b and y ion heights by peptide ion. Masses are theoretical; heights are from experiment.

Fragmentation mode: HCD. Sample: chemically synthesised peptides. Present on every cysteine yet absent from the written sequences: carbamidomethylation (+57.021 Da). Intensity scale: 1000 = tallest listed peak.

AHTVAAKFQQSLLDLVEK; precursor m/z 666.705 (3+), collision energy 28
147.113/107 = y1
209.103/1000 = b2
276.155/143 = y2
310.151/190 = b3
375.224/60 = y3
409.219/48 = b4
480.257/60 = b5
488.308/119 = y4
541.791/24 = b10++
551.294/60 = b6
585.307/24 = b11++
603.335/83 = y5
716.419/83 = y6
724.411/60 = y12++
755.904/71 = b14++
759.930/83 = y13++
795.448/155 = y14++
812.446/36 = b15++
829.503/60 = y7
844.983/190 = y15++
895.507/512 = y16++
916.535/155 = y8
1044.594/83 = y9
1172.652/36 = y10
1319.721/60 = y11

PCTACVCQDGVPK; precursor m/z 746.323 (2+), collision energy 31
147.113/130 = y1
244.166/1000 = y2
258.091/300 = b2
359.138/140 = b3
400.255/110 = y4
430.175/100 = b4
515.282/30 = y5
590.206/140 = b5
689.275/100 = b6
803.372/80 = y7
902.440/90 = y8
1062.471/180 = y9
1133.508/190 = y10
1149.412/40 = b10
1234.555/210 = y11
1248.481/50 = b11
1394.586/40 = y12

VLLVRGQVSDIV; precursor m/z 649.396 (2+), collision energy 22
118.086/40 = y1
213.160/140 = b2
231.170/140 = y2
326.244/60 = b3
346.197/20 = y3
425.312/20 = b4
433.229/50 = y4
433.285/30 = b8++
476.801/20 = b9++
532.298/60 = y5
534.314/1000 = b10++
543.319/30 = y10++
581.413/50 = b5
590.856/420 = b11++
599.861/20 = y11++
717.378/20 = y7
766.493/70 = b7
865.562/160 = b8
873.479/40 = y8
952.594/70 = b9
972.547/50 = y9
1067.621/640 = b10
1085.631/100 = y10
1180.705/60 = b11

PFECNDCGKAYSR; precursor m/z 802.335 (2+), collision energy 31
175.119/250 = y1
245.128/1000 = b2
262.151/370 = y2
374.171/680 = b3
421.203/50 = y7++
425.214/390 = y3
496.251/820 = y4
534.202/190 = b4
535.738/40 = y9++
615.753/530 = y10++
624.346/100 = y5
648.245/90 = b5
671.763/260 = b11++
680.274/730 = y11++
753.809/890 = y12++
763.272/360 = b6
841.398/960 = y7
956.425/390 = y8
1070.468/570 = y9
1108.419/150 = b9
1179.456/80 = b10
1230.499/840 = y10
1342.519/240 = b11
1359.542/870 = y11
1429.551/40 = b12
1506.610/200 = y12

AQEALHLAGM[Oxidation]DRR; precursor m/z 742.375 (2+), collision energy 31
175.119/500 = y1
200.103/140 = b2
329.146/120 = b3
331.220/1000 = y2
400.183/160 = b4
446.247/40 = y3
486.246/90 = y8++
513.267/100 = b5
542.788/60 = y9++
577.269/60 = b11++
578.306/250 = y10++
642.828/60 = y11++
650.326/280 = b6
721.341/110 = y6
763.410/230 = b7
834.447/170 = b8
891.468/80 = b9
971.484/40 = y8
1153.531/320 = b11
1309.632/110 = b12

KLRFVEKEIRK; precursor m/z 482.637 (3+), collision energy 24
147.113/39 = y1
273.174/39 = y4++
322.716/79 = b5++
337.221/276 = y5++
387.237/145 = b6++
398.287/26 = b3
401.743/39 = y6++
416.298/184 = y3
451.277/382 = y7++
515.806/224 = b8++
545.341/369 = y4
572.348/26 = b9++
602.862/79 = y9++
644.424/66 = b5
650.398/79 = b10++
659.404/1000 = y10++
673.436/184 = y5
773.467/224 = b6
802.478/66 = y6
901.562/39 = b7

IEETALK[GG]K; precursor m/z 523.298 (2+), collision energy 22
147.113/60 = y1
243.134/830 = b2
372.177/180 = b3
389.251/100 = y2
402.235/80 = y6++
466.756/130 = y7++
473.224/70 = b4
502.335/190 = y3
544.261/80 = b5
573.372/180 = y4
657.345/40 = b6
674.420/340 = y5
803.462/1000 = y6
899.483/70 = b7
932.505/220 = y7

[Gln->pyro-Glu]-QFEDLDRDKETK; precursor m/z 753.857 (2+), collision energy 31
147.113/390 = y1
248.160/750 = y2
259.108/550 = b2
377.203/80 = y3
388.150/440 = b3
502.772/310 = y8++
503.177/1000 = b4
505.298/280 = y4
616.261/330 = b5
620.325/100 = y5
680.804/320 = b11++
731.288/250 = b6
776.426/110 = y6
1002.416/360 = b8
1130.511/350 = b9
1259.554/270 = b10

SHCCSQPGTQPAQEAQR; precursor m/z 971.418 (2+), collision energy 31
175.119/100 = y1
225.098/410 = b2
303.178/30 = y2
374.215/130 = y3
385.129/250 = b3
503.257/90 = y4
545.159/120 = b4
631.316/60 = y5
632.192/70 = b5
760.250/490 = b6
799.406/510 = y7
927.464/80 = y8
927.902/30 = y16++
1015.372/30 = b9
1028.512/30 = y9
1085.533/60 = y10
1143.431/90 = b10
1182.586/1000 = y11
1310.645/60 = y12
1397.677/70 = y13
1557.707/60 = y14
1717.738/20 = y15

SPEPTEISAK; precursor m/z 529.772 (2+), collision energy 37
147.113/200 = y1
185.092/1000 = b2
218.150/150 = y2
305.182/560 = y3
314.135/260 = b3
373.208/270 = y7++
411.187/50 = b4
418.266/310 = y4
486.256/50 = y9++
547.309/130 = y5
641.278/10 = b6
648.356/180 = y6
745.409/900 = y7
874.452/110 = y8
971.504/10 = y9

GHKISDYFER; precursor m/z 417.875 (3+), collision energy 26
175.119/160 = y1
195.088/200 = b2
226.119/90 = y3++
262.153/40 = b5++
304.162/360 = y2
307.650/80 = y4++
319.666/180 = b6++
323.183/60 = b3
401.198/80 = b7++
436.267/80 = b4
451.230/1000 = y3
474.732/20 = b8++
523.299/60 = b5
529.269/140 = y8++
597.799/20 = y9++
614.293/450 = y4
638.326/100 = b6
729.320/120 = y5
801.389/50 = b7
816.352/100 = y6
929.436/40 = y7